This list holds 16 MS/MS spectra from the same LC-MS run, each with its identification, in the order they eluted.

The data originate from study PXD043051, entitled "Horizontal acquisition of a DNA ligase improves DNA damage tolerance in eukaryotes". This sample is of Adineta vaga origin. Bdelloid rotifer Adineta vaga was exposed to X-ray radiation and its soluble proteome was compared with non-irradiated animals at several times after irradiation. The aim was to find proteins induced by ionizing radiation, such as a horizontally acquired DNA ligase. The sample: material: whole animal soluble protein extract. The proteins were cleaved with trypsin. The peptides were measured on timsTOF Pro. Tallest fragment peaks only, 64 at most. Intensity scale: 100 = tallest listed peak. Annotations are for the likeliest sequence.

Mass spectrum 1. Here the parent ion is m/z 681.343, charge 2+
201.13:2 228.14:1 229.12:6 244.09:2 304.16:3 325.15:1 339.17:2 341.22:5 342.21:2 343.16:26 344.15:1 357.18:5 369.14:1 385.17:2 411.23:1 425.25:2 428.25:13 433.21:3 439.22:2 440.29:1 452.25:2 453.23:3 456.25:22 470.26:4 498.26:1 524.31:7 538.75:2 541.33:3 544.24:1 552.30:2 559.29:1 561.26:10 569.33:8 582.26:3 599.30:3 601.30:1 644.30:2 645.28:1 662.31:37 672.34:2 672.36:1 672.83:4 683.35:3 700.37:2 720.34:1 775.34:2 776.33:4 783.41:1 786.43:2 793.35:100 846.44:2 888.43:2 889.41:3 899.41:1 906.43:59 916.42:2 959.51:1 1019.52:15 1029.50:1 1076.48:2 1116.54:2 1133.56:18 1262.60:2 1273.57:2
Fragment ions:
y_2: 304.16
y_3: 433.21
y_4: 561.26
y_5: 662.31
y_6: 793.35
y_7: 906.43
y_8: 1019.52
y_9: 1133.56
y_10: 1262.60
b_2: 229.12
b_3: 343.16
b_4: 456.25
b_5: 569.33
b_6: 700.37
y_4-17: 544.24
y_5-18: 644.30
y_5-17: 645.28
y_6-18: 775.34
y_6-17: 776.33
y_7-18: 888.43
y_7-17: 889.41
y_9-17: 1116.54
b_3-18: 325.15
b_4-17: 439.22
b_5-17: 552.30
b_6-17: 683.35
b_7-18: 783.41
a_2: 201.13
a_4: 428.25
a_5: 541.33
precursor-18^2: 672.34
precursor-17^2: 672.83
int. EN: 244.09
int. ENL-18: 339.17
int. NLI: 341.22
int. ENL: 357.18
int. ENLI: 470.26
Proposed peptide: VENLIMTQEER
Posterior probability: 99%
Elemental formula: C56H96N16O21S; Calculated monoisotopic mass: 1360.6657 Da; Share of listed intensity explained: 88%

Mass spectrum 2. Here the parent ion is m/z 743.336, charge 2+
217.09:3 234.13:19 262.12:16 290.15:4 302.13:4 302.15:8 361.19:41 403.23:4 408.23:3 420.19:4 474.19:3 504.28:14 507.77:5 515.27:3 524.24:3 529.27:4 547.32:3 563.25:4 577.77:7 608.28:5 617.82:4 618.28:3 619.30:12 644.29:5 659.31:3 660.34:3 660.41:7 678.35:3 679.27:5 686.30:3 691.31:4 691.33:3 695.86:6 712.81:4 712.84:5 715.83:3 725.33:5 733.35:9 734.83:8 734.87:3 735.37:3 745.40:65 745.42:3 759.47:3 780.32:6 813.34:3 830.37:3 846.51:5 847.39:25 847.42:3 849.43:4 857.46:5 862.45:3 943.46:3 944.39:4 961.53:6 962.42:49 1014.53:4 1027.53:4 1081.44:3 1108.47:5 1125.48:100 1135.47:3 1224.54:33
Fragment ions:
y_2: 290.15
y_3: 403.23
y_4: 504.28
y_5: 619.30
y_6: 733.35
y_7: 847.39
y_8: 962.42
y_9: 1125.48
y_9^2: 563.25
y_10: 1224.54
b_2: 262.12
b_3: 361.19
b_4: 524.24
y_7-17: 830.37
y_8-18: 944.39
y_9-17: 1108.47
a_2: 234.13
precursor-17^2: 734.83
Proposed peptide: NFVYDNNDTLDR
Posterior probability: 99%
Elemental formula: C63H92N18O24; Calculated monoisotopic mass: 1484.6532 Da; Share of listed intensity explained: 59%

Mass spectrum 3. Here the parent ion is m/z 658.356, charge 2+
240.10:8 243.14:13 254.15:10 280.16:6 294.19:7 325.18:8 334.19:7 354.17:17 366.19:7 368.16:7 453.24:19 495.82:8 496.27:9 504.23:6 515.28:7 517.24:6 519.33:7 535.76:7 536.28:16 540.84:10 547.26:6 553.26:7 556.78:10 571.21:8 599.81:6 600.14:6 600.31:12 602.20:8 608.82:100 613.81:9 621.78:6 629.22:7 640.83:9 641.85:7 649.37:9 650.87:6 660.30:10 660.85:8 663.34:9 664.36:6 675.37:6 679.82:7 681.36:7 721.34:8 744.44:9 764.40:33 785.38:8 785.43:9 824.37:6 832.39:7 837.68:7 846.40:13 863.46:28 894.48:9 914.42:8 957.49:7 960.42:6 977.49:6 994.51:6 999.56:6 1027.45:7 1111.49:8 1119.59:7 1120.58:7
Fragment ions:
y_2: 294.19
y_4: 536.28
y_5: 649.37
y_6: 764.40
y_7: 863.46
y_8^2: 496.27
y_10: 1119.59
y_11^2: 608.82
b_3: 254.15
b_5: 453.24
b_9: 894.48
y_11-18^2: 599.81
y_11-17^2: 600.31
Proposed peptide: VPGAQVDINQFK
Posterior probability: 99%
Elemental formula: C59H94N16O18; Calculated monoisotopic mass: 1314.6932 Da; Share of listed intensity explained: 40%

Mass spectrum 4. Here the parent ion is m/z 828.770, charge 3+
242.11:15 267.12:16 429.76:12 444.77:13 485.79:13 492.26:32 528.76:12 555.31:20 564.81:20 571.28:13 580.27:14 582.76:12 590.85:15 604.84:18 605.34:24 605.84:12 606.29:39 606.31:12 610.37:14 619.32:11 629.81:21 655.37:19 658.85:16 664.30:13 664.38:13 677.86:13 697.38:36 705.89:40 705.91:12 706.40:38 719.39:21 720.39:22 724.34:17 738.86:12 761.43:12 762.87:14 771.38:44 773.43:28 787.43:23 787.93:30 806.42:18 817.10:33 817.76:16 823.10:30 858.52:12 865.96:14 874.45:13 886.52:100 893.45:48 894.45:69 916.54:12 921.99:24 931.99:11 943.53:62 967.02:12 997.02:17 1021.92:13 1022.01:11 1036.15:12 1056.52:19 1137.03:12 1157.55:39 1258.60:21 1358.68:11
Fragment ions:
y_4: 492.26
y_5: 606.29
y_6: 719.39
y_7: 806.42
y_8: 893.45
y_9: 1056.52
y_9^2: 528.76
y_10: 1157.55
y_11: 1258.60
y_11^2: 629.81
y_14^2: 771.38
b_6: 610.37
b_7: 773.43
b_8: 886.52
b_9: 943.53
b_13^2: 664.38
b_19^2: 997.02
y_14-17^2: 762.87
b_11-18^2: 555.31
b_12-18^2: 604.84
b_12-17^2: 605.34
b_13-18^2: 655.37
b_14-18^2: 705.89
b_15-18^2: 787.43
b_15-17^2: 787.93
b_17-18^2: 874.45
a_8: 858.52
precursor-17^3: 823.10
int. GPS: 242.11
Proposed peptide: RPVSVAYIGPSVTTYSSLNPGYR
Posterior probability: 99%
Elemental formula: C112H174N30O34; Calculated monoisotopic mass: 2483.2809 Da; Share of listed intensity explained: 57%

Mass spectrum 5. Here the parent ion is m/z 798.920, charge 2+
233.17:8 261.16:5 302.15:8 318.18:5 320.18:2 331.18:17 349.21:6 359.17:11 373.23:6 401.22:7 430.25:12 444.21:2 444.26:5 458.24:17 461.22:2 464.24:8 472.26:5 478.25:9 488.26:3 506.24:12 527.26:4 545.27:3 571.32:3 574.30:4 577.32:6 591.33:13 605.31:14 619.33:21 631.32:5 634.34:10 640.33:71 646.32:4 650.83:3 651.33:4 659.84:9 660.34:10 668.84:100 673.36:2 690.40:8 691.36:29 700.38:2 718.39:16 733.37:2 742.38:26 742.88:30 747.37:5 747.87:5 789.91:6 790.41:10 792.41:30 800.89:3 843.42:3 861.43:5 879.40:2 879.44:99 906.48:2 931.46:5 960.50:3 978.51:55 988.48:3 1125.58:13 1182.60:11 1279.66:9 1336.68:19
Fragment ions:
y_3: 349.21
y_4: 464.24
y_5: 577.32
y_6: 634.34
y_7: 691.36
y_8: 792.41
y_9: 879.44
y_10: 978.51
y_11: 1125.58
y_12: 1182.60
y_13: 1279.66
y_13^2: 640.33
y_14: 1336.68
y_14^2: 668.84
y_15^2: 742.38
b_2: 261.16
b_3: 318.18
b_5: 472.26
b_6: 619.33
b_7: 718.39
b_9: 906.48
y_7-18: 673.36
y_9-18: 861.43
y_10-18: 960.50
y_13-18^2: 631.32
y_14-18^2: 659.84
y_15-18^2: 733.37
b_7-18: 700.38
a_2: 233.17
a_5: 444.26
a_6: 591.33
a_7: 690.40
precursor-18^2: 789.91
precursor-17^2: 790.41
int. FGP: 302.15
int. FGPG: 359.17
int. PGFV: 401.22
y_14-18^2 isotope: 660.34
y_15^2 isotope: 742.88
Proposed peptide: IFGPGFVSTGGLDTTK
Posterior probability: 99%
Elemental formula: C73H113N17O23; Calculated monoisotopic mass: 1595.8195 Da; Share of listed intensity explained: 82%

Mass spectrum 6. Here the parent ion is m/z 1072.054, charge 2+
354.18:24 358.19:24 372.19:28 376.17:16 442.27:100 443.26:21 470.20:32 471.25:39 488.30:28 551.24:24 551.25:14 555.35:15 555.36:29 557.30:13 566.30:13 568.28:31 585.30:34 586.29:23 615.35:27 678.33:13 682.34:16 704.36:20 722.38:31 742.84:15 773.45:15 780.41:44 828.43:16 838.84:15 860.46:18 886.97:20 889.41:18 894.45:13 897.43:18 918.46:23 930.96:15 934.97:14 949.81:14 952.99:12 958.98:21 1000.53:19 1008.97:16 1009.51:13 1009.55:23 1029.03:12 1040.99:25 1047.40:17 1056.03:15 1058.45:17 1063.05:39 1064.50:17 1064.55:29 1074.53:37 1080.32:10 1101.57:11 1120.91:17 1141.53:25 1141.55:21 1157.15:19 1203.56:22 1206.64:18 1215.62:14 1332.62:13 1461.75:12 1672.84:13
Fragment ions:
y_4: 442.27
y_5: 555.35
y_13: 1461.75
y_15: 1672.84
b_4: 372.19
b_5: 471.25
b_6: 585.30
b_7: 682.34
y_13-18^2: 722.38
y_15-17^2: 828.43
y_17-17^2: 934.97
b_4-18: 354.18
b_6-17: 568.28
a_5: 443.26
a_6: 557.30
precursor-18^2: 1063.05
Proposed peptide: SGLNVNPQQDGTTLYLPTPK
Posterior probability: 90%
Elemental formula: C94H151N25O32; Calculated monoisotopic mass: 2142.0957 Da; Share of listed intensity explained: 32%

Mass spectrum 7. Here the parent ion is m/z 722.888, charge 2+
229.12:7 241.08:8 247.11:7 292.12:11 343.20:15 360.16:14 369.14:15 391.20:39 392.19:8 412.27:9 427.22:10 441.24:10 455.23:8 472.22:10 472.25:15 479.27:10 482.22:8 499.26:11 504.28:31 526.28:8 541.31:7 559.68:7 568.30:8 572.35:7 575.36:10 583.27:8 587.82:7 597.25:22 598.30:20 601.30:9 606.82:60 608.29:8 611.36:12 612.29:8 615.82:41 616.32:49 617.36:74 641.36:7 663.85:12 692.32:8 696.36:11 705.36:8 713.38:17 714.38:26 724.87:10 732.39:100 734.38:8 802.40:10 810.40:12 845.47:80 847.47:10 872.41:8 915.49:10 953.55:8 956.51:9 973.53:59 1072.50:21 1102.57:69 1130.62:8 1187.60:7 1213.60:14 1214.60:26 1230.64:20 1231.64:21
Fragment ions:
y_3: 391.20
y_4: 504.28
y_5: 617.36
y_6: 732.39
y_7: 845.47
y_8: 973.53
y_9: 1102.57
y_10: 1230.64
y_10^2: 615.82
b_3: 343.20
b_4: 472.25
b_6: 713.38
y_8-17: 956.51
y_10-17: 1213.60
y_10-18^2: 606.82
y_11-17^2: 663.85
b_5-17: 583.27
b_6-17: 696.36
b_7-18: 810.40
precursor-17^2: 714.38
int. LD: 229.12
y_10^2 isotope: 616.32
y_10 isotope: 1231.64
Proposed peptide: TLQEQLDLLTDR
Posterior probability: 99%
Elemental formula: C61H105N17O23; Calculated monoisotopic mass: 1443.7569 Da; Share of listed intensity explained: 65%

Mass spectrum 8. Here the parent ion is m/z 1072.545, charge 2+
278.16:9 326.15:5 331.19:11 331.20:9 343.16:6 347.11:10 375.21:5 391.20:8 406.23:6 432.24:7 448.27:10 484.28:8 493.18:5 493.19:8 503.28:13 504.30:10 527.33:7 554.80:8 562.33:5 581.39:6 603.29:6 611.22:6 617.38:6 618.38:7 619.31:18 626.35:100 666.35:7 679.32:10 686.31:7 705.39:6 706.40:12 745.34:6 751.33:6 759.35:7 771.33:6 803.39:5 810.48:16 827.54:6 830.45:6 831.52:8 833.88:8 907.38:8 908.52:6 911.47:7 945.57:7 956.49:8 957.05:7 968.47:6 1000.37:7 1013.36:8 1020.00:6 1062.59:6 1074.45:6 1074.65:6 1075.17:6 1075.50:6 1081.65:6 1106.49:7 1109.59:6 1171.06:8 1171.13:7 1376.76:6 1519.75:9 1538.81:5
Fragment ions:
y_3: 331.20
y_4: 432.24
y_6: 626.35
y_8: 810.48
y_14: 1538.81
y_17^2: 956.49
b_4: 493.18
b_9: 1106.49
Proposed peptide: MTMELYHSILDALPPTPSK
Posterior probability: 90%
Elemental formula: C96H154N22O29S2; Calculated monoisotopic mass: 2143.0693 Da; Share of listed intensity explained: 28%

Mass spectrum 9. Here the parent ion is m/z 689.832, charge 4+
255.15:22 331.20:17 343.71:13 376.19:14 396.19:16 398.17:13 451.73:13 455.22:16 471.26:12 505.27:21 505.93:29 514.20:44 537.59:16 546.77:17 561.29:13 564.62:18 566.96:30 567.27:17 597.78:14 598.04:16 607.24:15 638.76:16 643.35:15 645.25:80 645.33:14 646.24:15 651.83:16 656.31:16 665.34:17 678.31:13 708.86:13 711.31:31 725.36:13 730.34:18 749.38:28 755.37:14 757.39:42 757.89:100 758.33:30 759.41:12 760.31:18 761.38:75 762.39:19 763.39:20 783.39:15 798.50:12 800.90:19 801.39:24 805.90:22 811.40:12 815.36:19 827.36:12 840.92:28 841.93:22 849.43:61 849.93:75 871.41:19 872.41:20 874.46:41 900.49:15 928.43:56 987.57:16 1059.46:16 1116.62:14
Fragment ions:
y_4: 561.29
y_6: 761.38
y_7: 874.46
y_10^2: 651.83
y_11^2: 708.86
y_12^2: 757.39
y_12^3: 505.27
y_13^2: 800.90
y_14^2: 849.43
b_4: 514.20
b_5: 645.25
b_6: 758.33
y_14-17^2: 840.92
int. PSPN: 396.19
int. PSPNWE: 711.31
y_14^2 isotope: 849.93
Proposed peptide: DFNHMIPGM[Oxidation]PSPNWEIIAEEERK
Posterior probability: 98%
Elemental formula: C121H182N32O38S2; Calculated monoisotopic mass: 2755.2734 Da; Share of listed intensity explained: 39%

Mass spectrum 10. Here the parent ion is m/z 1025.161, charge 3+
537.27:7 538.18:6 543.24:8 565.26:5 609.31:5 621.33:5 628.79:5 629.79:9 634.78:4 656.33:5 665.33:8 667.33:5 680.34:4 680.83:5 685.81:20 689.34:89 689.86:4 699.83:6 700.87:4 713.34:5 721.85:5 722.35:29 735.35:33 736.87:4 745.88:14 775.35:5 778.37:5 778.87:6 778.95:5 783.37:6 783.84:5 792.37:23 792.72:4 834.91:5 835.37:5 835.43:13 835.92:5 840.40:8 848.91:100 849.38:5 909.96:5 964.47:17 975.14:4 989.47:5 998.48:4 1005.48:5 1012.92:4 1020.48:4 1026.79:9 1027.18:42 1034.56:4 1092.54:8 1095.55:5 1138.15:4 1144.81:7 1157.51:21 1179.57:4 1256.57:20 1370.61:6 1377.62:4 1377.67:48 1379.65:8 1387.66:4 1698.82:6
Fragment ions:
y_5: 537.27
y_7: 665.33
y_8: 722.35
y_9: 835.43
y_10: 964.47
y_12: 1092.54
y_13: 1179.57
y_15: 1377.67
y_15^2: 689.34
y_16^2: 745.88
y_29^2: 1387.66
b_11: 1157.51
b_12: 1256.57
b_13: 1370.61
y_15-18^2: 680.34
y_15-17^2: 680.83
y_16-18^2: 736.87
int. PTSGAE: 543.24
Proposed peptide: WIGPNGSDC[Carbamidomethyl]GIVNVNIPTSGAEIGGAFGGEK
Posterior probability: 90%
Elemental formula: C133H205N37O45S; Calculated monoisotopic mass: 3072.4611 Da; Share of listed intensity explained: 42%

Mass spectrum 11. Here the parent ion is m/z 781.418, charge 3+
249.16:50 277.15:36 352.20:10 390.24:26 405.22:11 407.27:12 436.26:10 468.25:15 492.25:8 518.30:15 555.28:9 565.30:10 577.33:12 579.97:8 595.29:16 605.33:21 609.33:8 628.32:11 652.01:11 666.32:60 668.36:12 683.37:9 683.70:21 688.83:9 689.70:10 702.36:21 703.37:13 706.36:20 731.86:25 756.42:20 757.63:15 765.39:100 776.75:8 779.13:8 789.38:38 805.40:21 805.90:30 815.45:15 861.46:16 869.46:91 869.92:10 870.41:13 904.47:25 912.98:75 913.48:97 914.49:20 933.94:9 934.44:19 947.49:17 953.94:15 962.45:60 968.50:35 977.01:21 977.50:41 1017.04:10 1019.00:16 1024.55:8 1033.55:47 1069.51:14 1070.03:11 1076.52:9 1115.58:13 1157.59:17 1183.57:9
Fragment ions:
y_4: 436.26
y_5: 565.30
y_6: 702.36
y_7: 815.45
y_10: 1157.59
y_13^2: 756.42
y_15^2: 869.46
y_16^2: 912.98
y_17^2: 977.01
y_18^2: 1033.55
b_2: 277.15
b_3: 390.24
b_4: 518.30
b_5: 605.33
y_16-17^2: 904.47
y_17-17^2: 968.50
y_18-18^2: 1024.55
a_2: 249.16
int. YLQ: 405.22
int. PELQ: 468.25
int. YLQS: 492.25
y_16^2 isotope: 913.48
Proposed peptide: LYLQSPELQLNDLLHEAAFK
Posterior probability: 99%
Elemental formula: C108H168N26O32; Calculated monoisotopic mass: 2341.2318 Da; Share of listed intensity explained: 46%

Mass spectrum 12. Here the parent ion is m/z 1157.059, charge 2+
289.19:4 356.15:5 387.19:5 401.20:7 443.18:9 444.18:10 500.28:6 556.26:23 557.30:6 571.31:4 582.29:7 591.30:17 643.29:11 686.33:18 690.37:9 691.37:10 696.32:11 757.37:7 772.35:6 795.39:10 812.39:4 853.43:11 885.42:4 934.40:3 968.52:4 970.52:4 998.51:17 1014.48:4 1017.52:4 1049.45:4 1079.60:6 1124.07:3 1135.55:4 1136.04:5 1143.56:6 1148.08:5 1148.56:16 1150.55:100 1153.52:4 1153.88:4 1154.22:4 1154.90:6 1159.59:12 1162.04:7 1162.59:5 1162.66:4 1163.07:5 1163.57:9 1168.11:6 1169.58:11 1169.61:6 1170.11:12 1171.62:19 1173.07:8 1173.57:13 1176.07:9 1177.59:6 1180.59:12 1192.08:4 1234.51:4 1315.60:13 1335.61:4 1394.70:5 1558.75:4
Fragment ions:
y_5: 591.30
y_6: 690.37
y_7: 853.43
y_9: 1079.60
y_12: 1394.70
b_4: 443.18
b_5: 556.26
b_6: 643.29
b_11: 1234.51
b_7-18: 772.35
precursor-17^2: 1148.56
int. PEE: 356.15
Proposed peptide: SPEELSFEEGEILYVTDDIK
Posterior probability: 90%
Elemental formula: C103H157N21O39; Calculated monoisotopic mass: 2312.0948 Da; Share of listed intensity explained: 21%

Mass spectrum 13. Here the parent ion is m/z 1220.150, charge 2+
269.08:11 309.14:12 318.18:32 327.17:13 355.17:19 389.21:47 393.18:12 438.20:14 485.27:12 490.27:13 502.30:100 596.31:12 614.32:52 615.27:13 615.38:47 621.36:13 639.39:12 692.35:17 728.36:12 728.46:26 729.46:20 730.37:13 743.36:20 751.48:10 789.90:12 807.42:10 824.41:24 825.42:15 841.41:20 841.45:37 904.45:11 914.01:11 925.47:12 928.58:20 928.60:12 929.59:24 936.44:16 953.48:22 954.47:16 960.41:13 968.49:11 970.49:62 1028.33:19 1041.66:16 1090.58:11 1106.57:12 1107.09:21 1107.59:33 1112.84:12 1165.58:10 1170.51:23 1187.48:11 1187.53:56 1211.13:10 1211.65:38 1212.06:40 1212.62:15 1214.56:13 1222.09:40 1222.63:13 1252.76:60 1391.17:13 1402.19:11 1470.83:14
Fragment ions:
y_3: 318.18
y_4: 389.21
y_5: 502.30
y_6: 615.38
y_7: 728.46
y_9: 928.58
y_10: 1041.66
y_12: 1252.76
y_21^2: 1106.57
b_5: 485.27
b_6: 614.32
b_7: 728.36
b_8: 841.45
b_9: 970.49
b_11: 1187.53
b_4-17: 355.17
b_6-18: 596.31
b_8-17: 824.41
b_11-17: 1170.51
precursor-18^2: 1211.13
precursor-17^2: 1211.65
y_9 isotope: 929.59
Proposed peptide: LNSGLENLEGC[Carbamidomethyl]PNLSLLILAGNK
Posterior probability: 99%
Elemental formula: C105H179N29O35S; Calculated monoisotopic mass: 2438.2839 Da; Share of listed intensity explained: 53%

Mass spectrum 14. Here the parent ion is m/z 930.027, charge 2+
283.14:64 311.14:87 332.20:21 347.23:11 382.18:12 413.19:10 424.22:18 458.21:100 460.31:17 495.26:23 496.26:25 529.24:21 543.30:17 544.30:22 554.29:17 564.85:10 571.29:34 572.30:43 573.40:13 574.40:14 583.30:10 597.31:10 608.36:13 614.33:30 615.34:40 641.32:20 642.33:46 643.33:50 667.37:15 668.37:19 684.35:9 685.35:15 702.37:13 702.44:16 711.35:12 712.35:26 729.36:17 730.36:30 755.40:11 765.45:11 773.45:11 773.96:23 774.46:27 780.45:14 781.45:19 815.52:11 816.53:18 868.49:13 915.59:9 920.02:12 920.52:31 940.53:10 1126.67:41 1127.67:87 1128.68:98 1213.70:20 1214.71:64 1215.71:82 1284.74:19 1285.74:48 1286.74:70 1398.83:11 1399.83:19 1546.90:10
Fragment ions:
y_3: 347.23
y_4: 460.31
y_5: 573.40
y_6: 702.44
y_7: 815.52
b_2: 311.14
b_3: 458.21
b_4: 571.29
b_5: 642.33
b_6: 729.36
b_6-18: 711.35
a_2: 283.14
a_4: 543.30
a_5: 614.33
int. FLA: 332.20
int. YFL: 424.22
int. YFLA: 495.26
Proposed peptide: FYFLASSDLIELLVTK
Posterior probability: 90%
Elemental formula: C90H139N17O25; Calculated monoisotopic mass: 1858.0128 Da; Share of listed intensity explained: 31%

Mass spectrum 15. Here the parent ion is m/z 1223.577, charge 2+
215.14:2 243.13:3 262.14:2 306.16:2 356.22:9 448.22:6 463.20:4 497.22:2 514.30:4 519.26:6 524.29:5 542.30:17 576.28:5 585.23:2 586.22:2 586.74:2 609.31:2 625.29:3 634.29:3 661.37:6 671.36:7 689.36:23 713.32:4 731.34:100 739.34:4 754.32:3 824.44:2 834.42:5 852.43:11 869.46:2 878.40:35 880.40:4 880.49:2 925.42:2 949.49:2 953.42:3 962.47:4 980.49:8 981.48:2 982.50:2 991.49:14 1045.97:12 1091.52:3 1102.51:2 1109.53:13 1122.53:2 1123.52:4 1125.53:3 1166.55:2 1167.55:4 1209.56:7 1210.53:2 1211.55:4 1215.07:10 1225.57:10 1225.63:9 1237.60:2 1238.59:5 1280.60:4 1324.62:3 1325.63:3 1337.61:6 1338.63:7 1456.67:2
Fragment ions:
y_2: 262.14
y_3: 448.22
y_4: 519.26
y_5: 634.29
y_6: 731.34
y_7: 878.40
y_8: 991.49
y_9: 1122.53
y_10: 1209.56
y_11: 1280.60
y_12: 1337.61
y_17^2: 1045.97
y_18^2: 1102.51
b_2: 243.13
b_3: 356.22
b_4: 542.30
b_5: 689.36
b_6: 852.43
b_7: 980.49
b_8: 1109.53
b_9: 1166.55
b_10: 1237.60
b_11: 1324.62
y_6-18: 713.32
b_4-18: 524.29
b_5-18: 671.36
b_6-18: 834.42
b_7-18: 962.47
b_8-18: 1091.52
a_2: 215.14
a_4: 514.30
a_5: 661.37
a_6: 824.44
precursor-17^2: 1215.07
int. WFY: 497.22
int. PDAWD: 585.23
b_11 isotope: 1325.63
y_12 isotope: 1338.63
Proposed peptide: ELLWFYQEGASMIFPDAWDK
Posterior probability: 99%
Elemental formula: C117H160N24O32S; Calculated monoisotopic mass: 2445.1351 Da; Share of listed intensity explained: 80%

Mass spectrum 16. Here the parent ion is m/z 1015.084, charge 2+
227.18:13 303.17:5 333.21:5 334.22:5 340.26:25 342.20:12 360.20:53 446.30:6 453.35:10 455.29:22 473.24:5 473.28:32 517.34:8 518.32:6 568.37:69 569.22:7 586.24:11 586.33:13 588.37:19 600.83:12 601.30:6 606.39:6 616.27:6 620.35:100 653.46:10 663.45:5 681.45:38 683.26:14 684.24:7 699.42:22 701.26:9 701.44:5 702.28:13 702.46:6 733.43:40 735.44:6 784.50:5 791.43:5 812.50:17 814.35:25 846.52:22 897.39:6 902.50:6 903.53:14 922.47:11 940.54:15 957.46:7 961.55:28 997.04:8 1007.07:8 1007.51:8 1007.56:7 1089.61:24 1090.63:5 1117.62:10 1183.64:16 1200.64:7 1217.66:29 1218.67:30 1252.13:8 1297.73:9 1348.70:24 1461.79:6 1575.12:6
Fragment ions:
y_2: 303.17
y_3: 360.20
y_4: 473.28
y_5: 620.35
y_6: 733.43
y_7: 846.52
y_8: 961.55
y_9: 1089.61
y_10: 1217.66
y_11: 1348.70
y_12: 1461.79
b_2: 227.18
b_3: 340.26
b_4: 453.35
b_5: 568.37
b_6: 681.45
b_7: 812.50
b_8: 940.54
b_10: 1183.64
y_10-17: 1200.64
y_10-17^2: 600.83
b_6-18: 663.45
a_6: 653.46
a_7: 784.50
int. ILD: 342.20
int. IILD: 455.29
int. LDLM: 473.24
y_10 isotope: 1218.67
Proposed peptide: LIILDLMQQDLLFIGQR
Posterior probability: 99%
Elemental formula: C93H157N23O25S; Calculated monoisotopic mass: 2028.1442 Da; Share of listed intensity explained: 68%